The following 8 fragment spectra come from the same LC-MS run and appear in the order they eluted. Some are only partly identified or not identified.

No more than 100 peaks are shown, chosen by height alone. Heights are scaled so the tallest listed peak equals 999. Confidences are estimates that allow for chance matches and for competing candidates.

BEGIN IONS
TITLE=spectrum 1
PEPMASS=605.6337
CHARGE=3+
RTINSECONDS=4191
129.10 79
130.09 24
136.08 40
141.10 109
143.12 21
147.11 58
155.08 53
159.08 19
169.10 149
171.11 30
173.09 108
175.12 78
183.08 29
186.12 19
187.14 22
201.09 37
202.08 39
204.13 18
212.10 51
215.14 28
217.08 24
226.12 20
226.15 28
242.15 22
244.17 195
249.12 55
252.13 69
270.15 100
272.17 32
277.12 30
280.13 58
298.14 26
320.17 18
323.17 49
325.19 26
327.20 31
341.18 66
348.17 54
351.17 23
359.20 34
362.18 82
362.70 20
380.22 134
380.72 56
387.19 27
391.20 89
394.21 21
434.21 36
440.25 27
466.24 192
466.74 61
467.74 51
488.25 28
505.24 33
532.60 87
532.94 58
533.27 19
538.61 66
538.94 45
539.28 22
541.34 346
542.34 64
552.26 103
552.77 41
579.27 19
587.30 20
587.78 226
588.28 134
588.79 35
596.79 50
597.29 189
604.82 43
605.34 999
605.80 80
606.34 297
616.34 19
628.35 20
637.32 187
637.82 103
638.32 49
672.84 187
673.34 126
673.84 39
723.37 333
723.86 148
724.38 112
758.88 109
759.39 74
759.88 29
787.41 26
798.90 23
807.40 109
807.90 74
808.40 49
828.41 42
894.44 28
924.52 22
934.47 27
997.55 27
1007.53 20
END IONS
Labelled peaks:
| m/z | ion |
|---|---|
| 175.12 | y_1 +R |
| 380.22 | y_7++ |
| 466.24 | y_9++ +GD |
| 552.26 | y_11++ +GD |
| 587.78 | y_12++ +A |
| 637.32 | y_13++ +V |
| 672.84 | y_14++ +A |
| 723.37 | y_15++ +T |
| 758.88 | y_16++ +A |
| 807.40 | y_17++ +P |
| 538.61 | y_17+++ |
| 201.09 | b_2 +EA |
| 298.14 | b_3 +P |
| 579.27 | y_12-NH3++ |
| 798.90 | y_17-NH3++ |
| 183.08 | b_2-H2O |
| 280.13 | b_3-H2O |
| 351.17 | b_4-H2O |
| 173.09 | a_2 |
| 270.15 | a_3 |
| 141.10 | AP-CO internal |
| 143.12 | AV-CO internal |
| 169.10 | AP internal |
| 171.11 | AV internal |
| 202.08 | GSG internal |
| 242.15 | AVA internal |
| 341.18 | APAT internal |
| 440.25 | PATAV internal |
| 380.72 | y_7++ isotope |
| 466.74 | y_9++ isotope |
| 538.94 | y_17+++ isotope |
| 539.28 | y_17+++ 2nd isotope |
| 552.77 | y_11++ isotope |
| 588.28 | y_12++ isotope |
| 588.79 | y_12++ 2nd isotope |
| 637.82 | y_13++ isotope |
| 638.32 | y_13++ 2nd isotope |
| 673.34 | y_14++ isotope |
| 673.84 | y_14++ 2nd isotope |
| 723.86 | y_15++ isotope |
| 759.39 | y_16++ isotope |
| 807.90 | y_17++ isotope |
| 808.40 | y_17++ 2nd isotope |
Hits:
- EAPATAVAGDGDNGSGLRR as its M+1 isotope 99%

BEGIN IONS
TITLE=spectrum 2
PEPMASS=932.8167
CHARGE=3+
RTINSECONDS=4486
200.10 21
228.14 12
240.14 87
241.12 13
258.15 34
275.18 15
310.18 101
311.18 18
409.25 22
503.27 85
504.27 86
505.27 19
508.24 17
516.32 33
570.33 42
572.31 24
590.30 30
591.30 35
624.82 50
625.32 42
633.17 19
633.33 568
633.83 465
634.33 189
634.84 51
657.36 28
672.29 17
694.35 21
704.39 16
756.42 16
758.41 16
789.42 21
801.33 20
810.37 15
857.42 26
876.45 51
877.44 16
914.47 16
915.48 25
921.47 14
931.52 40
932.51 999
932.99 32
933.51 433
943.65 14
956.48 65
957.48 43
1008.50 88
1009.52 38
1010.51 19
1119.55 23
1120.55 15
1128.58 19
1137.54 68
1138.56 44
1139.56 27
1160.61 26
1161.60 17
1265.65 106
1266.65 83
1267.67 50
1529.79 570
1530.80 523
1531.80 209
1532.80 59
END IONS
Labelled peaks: nothing assigned
Hits: unidentified

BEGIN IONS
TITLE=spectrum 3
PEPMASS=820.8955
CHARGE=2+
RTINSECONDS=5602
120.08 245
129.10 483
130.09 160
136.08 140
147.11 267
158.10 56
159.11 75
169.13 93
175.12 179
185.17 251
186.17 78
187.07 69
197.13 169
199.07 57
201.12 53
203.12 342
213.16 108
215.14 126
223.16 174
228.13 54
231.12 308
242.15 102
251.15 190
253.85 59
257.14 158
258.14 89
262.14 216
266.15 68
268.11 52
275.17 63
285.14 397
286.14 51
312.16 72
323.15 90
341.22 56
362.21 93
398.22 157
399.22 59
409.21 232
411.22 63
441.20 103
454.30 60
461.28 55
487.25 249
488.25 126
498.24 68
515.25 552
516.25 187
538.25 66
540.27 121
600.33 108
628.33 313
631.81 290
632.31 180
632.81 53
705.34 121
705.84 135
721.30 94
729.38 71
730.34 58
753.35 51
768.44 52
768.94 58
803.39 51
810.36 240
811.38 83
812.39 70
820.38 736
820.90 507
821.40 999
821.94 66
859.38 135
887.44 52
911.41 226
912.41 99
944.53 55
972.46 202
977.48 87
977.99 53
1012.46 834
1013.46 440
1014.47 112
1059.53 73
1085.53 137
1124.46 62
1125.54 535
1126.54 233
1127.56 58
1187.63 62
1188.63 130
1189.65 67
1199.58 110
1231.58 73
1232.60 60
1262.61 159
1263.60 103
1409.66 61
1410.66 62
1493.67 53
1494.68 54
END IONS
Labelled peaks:
| m/z | ion |
|---|---|
| 147.11 | y_1 +K |
| 262.14 | y_2 +D |
| 409.21 | y_3 +F |
| 538.25 | y_4 +E |
| 753.35 | y_6 +SQ |
| 810.36 | y_7 +G |
| 911.41 | y_8 +T |
| 1012.46 | y_9 +T |
| 1125.54 | y_10 +I |
| 1262.61 | y_11 +H |
| 631.81 | y_11++ |
| 1409.66 | y_12 +F |
| 705.34 | y_12++ |
| 231.12 | b_2 +MV |
| 515.25 | b_4 +FH |
| 628.33 | b_5 +I |
| 729.38 | b_6 +T |
| 887.44 | b_8 +TG |
| 1231.58 | b_11 +SQE |
| 1493.67 | b_13 +FD |
| 129.10 | y_1-H2O |
| 130.09 | y_1-NH3 |
| 1085.53 | b_10-NH3 |
| 203.12 | a_2 |
| 487.25 | a_4 |
| 600.33 | a_5 |
| 811.38 | p-H2O++ |
| 197.13 | IT-H2O internal |
| 215.14 | IT internal |
| 223.16 | HI-CO internal |
| 251.15 | HI internal |
| 257.14 | FH-CO internal |
| 285.14 | FH internal |
| 398.22 | FHI internal |
| 120.08 | imm. F |
| 286.14 | FH internal isotope |
| 399.22 | FHI internal isotope |
| 488.25 | a_4 isotope |
| 516.25 | b_4 isotope |
| 632.31 | y_11++ isotope |
| 632.81 | y_11++ 2nd isotope |
| 705.84 | y_12++ isotope |
| 912.41 | y_8 isotope |
| 1013.46 | y_9 isotope |
| 1014.47 | y_9 2nd isotope |
| 1126.54 | y_10 isotope |
| 1127.56 | y_10 2nd isotope |
| 1263.60 | y_11 isotope |
| 1410.66 | y_12 isotope |
| 1494.68 | b_13 isotope |
Hits:
- MVFHITTGSQEFDK as its M+1 isotope 99%

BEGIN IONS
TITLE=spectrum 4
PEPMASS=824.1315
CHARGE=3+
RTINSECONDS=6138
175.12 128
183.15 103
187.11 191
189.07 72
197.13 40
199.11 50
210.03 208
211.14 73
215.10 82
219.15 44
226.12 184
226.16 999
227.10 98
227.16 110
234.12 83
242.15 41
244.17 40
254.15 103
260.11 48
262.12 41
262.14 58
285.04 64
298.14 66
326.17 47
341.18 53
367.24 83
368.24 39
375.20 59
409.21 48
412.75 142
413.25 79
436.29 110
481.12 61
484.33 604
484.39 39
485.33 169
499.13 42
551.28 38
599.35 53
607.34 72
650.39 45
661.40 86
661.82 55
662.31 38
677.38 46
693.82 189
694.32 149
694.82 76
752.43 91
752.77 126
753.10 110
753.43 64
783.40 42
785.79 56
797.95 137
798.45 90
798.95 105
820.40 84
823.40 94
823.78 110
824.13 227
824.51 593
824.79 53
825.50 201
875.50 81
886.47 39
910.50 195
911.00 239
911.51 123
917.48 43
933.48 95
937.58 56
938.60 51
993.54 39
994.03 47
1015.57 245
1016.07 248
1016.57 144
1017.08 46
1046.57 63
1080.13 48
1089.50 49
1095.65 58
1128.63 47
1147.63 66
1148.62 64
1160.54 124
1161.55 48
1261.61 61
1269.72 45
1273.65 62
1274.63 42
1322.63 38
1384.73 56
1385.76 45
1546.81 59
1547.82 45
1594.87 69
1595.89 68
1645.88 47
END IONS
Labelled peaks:
| m/z | ion |
|---|---|
| 175.12 | y_1 +R |
| 484.33 | y_4 +PVL |
| 599.35 | y_5 +D |
| 412.75 | y_7++ +PK |
| 937.58 | y_8 +L |
| 1095.65 | y_10 +SA |
| 1269.72 | y_12 +SS |
| 1384.73 | y_13 +D |
| 1594.87 | y_15 +PI |
| 797.95 | y_15++ |
| 910.50 | y_17++ +PQ |
| 1015.57 | y_19++ +PL |
| 752.43 | y_21+++ +PK |
| 215.10 | b_2 +DV |
| 650.39 | b_6 |
| 875.50 | b_8 +PQ |
| 1645.88 | b_16 |
| 993.54 | b_19++ +PKD |
| 187.11 | a_2 |
| 326.17 | PID internal |
| 341.18 | PKD internal |
| 436.29 | PKPL internal |
| 551.28 | PQPID internal |
| 661.40 | PKPLPQ internal |
| 413.25 | y_7++ isotope |
| 485.33 | y_4 isotope |
| 752.77 | y_21+++ isotope |
| 753.10 | y_21+++ 2nd isotope |
| 753.43 | y_21+++ 3rd isotope |
| 798.45 | y_15++ isotope |
| 798.95 | y_15++ 2nd isotope |
| 911.00 | y_17++ isotope |
| 911.51 | y_17++ 2nd isotope |
| 1016.07 | y_19++ isotope |
| 1016.57 | y_19++ 2nd isotope |
| 1017.08 | y_19++ 3rd isotope |
Hits:
- DVPKPLPQPIDSSSALPKDPVLR as its M+1 isotope 99%

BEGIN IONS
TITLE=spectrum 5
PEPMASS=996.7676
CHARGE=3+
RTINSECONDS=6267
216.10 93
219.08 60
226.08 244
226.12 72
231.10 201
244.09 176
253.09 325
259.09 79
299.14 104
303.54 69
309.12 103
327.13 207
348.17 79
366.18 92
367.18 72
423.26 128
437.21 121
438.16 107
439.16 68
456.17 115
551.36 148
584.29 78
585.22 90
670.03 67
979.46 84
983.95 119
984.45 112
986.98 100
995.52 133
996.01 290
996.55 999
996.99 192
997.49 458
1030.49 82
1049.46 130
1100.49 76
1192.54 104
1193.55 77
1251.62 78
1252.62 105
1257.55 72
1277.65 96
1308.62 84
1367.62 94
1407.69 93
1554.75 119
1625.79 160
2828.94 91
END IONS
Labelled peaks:
| m/z | ion |
|---|---|
| 423.26 | y_3 +YLK |
| 551.36 | y_4 +K |
| 1251.62 | y_9 |
| 983.95 | y_16++ |
| 1049.46 | y_17++ +M |
| 1192.54 | y_20++ +ANT |
| 244.09 | b_2 +EN |
| 226.08 | b_2-H2O |
| 327.13 | b_3-H2O |
| 456.17 | b_4-H2O |
| 585.22 | b_5-H2O |
| 216.10 | a_2 |
| 984.45 | y_16++ isotope |
| 1252.62 | y_9 isotope |
Hits:
- ENTEEANTMGQTANEDHFDWDKYLK as its M+2 isotope 65%
- ENTEEAN(+0.98)TMGQTANEDHFDWDKYLK as its M+1 isotope 25%

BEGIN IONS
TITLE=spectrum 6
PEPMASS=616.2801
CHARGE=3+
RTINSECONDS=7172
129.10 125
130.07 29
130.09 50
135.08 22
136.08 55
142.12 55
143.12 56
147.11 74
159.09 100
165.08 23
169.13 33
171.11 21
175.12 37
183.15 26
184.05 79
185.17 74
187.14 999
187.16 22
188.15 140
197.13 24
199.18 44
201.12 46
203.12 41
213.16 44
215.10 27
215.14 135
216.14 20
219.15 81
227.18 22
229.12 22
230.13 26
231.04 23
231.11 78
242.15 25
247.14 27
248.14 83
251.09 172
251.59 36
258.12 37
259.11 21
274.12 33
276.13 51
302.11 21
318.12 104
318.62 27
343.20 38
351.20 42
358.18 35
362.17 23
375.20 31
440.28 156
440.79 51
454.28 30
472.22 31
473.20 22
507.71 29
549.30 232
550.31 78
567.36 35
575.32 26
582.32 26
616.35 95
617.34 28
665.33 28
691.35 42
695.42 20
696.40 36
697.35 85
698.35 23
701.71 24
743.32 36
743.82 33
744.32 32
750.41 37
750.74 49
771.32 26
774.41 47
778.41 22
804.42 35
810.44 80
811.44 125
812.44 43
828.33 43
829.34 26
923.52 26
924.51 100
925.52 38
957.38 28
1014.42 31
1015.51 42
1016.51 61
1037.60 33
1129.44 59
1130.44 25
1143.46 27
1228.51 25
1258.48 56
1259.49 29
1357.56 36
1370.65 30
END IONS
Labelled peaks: nothing assigned
Hits: unidentified

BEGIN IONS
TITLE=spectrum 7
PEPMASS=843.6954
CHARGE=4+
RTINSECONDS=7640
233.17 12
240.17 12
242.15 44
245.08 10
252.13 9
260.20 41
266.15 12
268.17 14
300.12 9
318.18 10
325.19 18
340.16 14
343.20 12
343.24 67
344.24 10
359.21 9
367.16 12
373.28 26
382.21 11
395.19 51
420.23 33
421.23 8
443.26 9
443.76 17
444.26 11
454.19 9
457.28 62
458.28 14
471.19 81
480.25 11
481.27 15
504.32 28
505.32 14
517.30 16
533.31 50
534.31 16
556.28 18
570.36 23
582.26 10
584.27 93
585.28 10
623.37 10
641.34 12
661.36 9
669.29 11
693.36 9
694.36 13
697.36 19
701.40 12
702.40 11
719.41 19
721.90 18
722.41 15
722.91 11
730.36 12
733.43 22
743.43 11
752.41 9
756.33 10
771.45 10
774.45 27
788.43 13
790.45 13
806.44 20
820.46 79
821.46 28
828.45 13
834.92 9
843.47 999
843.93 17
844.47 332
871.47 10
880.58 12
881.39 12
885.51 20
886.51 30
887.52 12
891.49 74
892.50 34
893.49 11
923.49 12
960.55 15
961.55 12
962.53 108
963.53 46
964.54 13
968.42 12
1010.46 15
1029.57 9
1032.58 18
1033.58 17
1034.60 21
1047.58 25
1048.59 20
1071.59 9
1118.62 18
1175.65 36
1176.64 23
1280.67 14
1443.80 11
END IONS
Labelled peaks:
| m/z | ion |
|---|---|
| 343.24 | y_3 +PVK |
| 457.28 | y_4 +N |
| 570.36 | y_5 +L |
| 733.43 | y_6 +Y |
| 820.46 | y_7 +S |
| 891.49 | y_8 +A |
| 962.53 | y_9 +A |
| 1118.62 | y_11 +GV |
| 1175.65 | y_12 +G |
| 721.90 | y_15++ +PGL |
| 242.15 | b_3 +GIA |
| 661.36 | b_8 |
| 774.45 | b_9 +L |
| 960.55 | b_11 +SV |
| 1047.58 | b_12 +S |
| 1029.57 | b_12-H2O |
| 252.13 | PGP internal |
| 266.15 | PPA internal |
| 268.17 | PGL internal |
| 300.12 | SPD internal |
| 325.19 | LNP internal |
| 367.16 | PDPG internal |
| 382.21 | PGLGG internal |
| 420.23 | PGPPA internal |
| 480.25 | PDPGL internal |
| 481.27 | PGLGGV internal |
| 533.31 | PGPPAL internal |
| 582.26 | PQNNQ internal |
| 669.29 | PQNNQS internal |
| 344.24 | y_3 isotope |
| 421.23 | PGPPA internal isotope |
| 458.28 | y_4 isotope |
| 534.31 | PGPPAL internal isotope |
| 821.46 | y_7 isotope |
| 892.50 | y_8 isotope |
| 961.55 | b_11 isotope |
| 963.53 | y_9 isotope |
| 964.54 | y_9 2nd isotope |
| 1048.59 | b_12 isotope |
Hits:
- GIAPGPPALSVSPQNNQSPDPGLGGVAASYLNPVK as its M+2 isotope 70%
- GIAPGPPALSVSPQN(+0.98)NQSPDPGLGGVAASYLNPVK as its M+1 isotope 10%

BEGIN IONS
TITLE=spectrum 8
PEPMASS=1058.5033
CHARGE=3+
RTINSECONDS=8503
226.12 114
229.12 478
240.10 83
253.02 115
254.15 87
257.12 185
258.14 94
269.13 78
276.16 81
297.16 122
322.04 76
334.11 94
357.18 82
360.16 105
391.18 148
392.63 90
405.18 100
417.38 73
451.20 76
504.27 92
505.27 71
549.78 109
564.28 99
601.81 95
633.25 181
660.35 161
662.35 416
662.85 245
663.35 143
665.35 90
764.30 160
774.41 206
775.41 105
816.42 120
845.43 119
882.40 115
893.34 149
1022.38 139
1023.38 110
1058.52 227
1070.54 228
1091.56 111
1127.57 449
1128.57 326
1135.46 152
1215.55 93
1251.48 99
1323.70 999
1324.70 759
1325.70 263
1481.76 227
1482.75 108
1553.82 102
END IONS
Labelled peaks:
| m/z | ion |
|---|---|
| 276.16 | y_2 +EK |
| 391.18 | y_3 +D |
| 504.27 | y_4 +L |
| 660.35 | y_6 +GV |
| 774.41 | y_7 +N |
| 845.43 | y_8 +A |
| 1070.54 | y_10 +PQ |
| 1127.57 | y_11 +G |
| 564.28 | y_11++ |
| 1323.70 | y_13 +PV |
| 662.35 | y_13++ |
| 1481.76 | y_15 +SA |
| 229.12 | b_2 +DL |
| 360.16 | b_3 +M |
| 633.25 | b_6 +SDA |
| 764.30 | b_7 +M |
| 893.34 | b_8 +E |
| 1022.38 | b_9 +E |
| 1135.46 | b_10 +I |
| 258.14 | y_2-H2O |
| 226.12 | PQ internal |
| 254.15 | PVG internal |
| 257.12 | QQ internal |
| 297.16 | PQA internal |
| 334.11 | MSD internal |
| 357.18 | DLQ internal |
| 505.27 | y_4 isotope |
| 662.85 | y_13++ isotope |
| 663.35 | y_13++ 2nd isotope |
| 775.41 | y_7 isotope |
| 1023.38 | b_9 isotope |
| 1128.57 | y_11 isotope |
| 1324.70 | y_13 isotope |
| 1325.70 | y_13 2nd isotope |
| 1482.75 | y_15 isotope |
Hits:
- DLMSDAMEEIDLQQASAPVGPQANGVLDEK as its M+2 isotope 95%

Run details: Sample species: Mus musculus. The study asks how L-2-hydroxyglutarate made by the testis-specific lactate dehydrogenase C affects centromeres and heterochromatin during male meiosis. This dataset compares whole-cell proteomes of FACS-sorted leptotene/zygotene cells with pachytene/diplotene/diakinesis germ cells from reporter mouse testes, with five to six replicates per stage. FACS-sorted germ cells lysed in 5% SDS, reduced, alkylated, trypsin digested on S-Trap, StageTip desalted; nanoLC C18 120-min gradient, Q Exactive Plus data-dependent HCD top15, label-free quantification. Digestion of the proteins employed trypsin. The instrument in this experiment was Q Exactive Plus; ions were fragmented by HCD.